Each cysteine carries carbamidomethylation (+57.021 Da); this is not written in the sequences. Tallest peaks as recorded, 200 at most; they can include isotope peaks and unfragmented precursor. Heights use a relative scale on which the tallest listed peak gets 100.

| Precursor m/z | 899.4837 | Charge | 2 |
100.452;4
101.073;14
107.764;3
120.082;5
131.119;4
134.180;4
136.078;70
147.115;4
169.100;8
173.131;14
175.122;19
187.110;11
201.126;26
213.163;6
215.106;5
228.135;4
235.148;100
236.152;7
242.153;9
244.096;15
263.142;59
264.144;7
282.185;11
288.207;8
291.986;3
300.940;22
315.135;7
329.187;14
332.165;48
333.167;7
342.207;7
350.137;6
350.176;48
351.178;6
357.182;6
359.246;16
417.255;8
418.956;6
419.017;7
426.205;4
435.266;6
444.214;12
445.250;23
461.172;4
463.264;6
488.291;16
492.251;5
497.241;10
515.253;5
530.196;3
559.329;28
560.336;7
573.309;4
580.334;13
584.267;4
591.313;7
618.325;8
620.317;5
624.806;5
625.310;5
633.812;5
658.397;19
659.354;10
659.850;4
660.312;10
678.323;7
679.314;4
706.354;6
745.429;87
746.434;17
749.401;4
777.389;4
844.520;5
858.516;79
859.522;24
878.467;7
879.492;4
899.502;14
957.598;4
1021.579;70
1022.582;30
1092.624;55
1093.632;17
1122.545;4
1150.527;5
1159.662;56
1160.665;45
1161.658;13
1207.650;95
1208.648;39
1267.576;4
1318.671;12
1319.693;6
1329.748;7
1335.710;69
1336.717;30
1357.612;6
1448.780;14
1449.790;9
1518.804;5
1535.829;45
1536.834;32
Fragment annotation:
ion	m/z
Imm-Q	101.07
Imm-Y	136.08
int(VS-H2O)	169.10
int(SL-CO)	173.13
y1	175.12
int(VS)	187.11
int(SL)	201.13
a2	235.15
a2 isotope	236.15
int(LQ)	242.15
int(QD)	244.10
b2	263.14
b2 isotope	264.14
y2	288.21
int(QDA)	315.14
int(SLQ)	329.19
b3-H2O	332.17
b3-H2O isotope	333.17
int(DAY)	350.14
b3	350.18
b3 isotope	351.18
int(LQD)	357.18
y3	359.25
a4	435.27
int(SLQD)	444.21
b4-H2O	445.25
b4	463.26
y4	488.29
y5	559.33
y5 isotope	560.34
b5-H2O	573.31
y6	658.40
y12-H2O++	659.35
y12-H2O++ isotope	659.85
b6	706.35
y7	745.43
y7 isotope	746.43
b7	777.39
y8	858.52
y8 isotope	859.52
y9	1021.58
y9 isotope	1022.58
y10	1092.62
y10 isotope	1093.63
y11	1207.65
y11 isotope	1208.65
y12-NH3	1318.67
y12	1335.71
y12 isotope	1336.72
y13	1448.78
y13 isotope	1449.79
y14-NH3	1518.80
y14	1535.83
y14 isotope	1536.83
Top hit: YVSLQDAYLSVAEALR
Probability correct: 99%
Other candidates: none
Modifications: none; Calculated monoisotopic mass: 1796.9309 Da; Precursor mass error: +12.2 ppm; Bond coverage: 14 of 15; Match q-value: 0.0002

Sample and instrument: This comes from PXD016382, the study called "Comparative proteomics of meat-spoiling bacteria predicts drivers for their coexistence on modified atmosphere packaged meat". Recorded for this sample: material: bacterial cells; medium: meat simulation medium; time: exponential growth phase. Cleaved with trypsin. Precursors were fragmented using HCD; instrument: Q Exactive HF-X.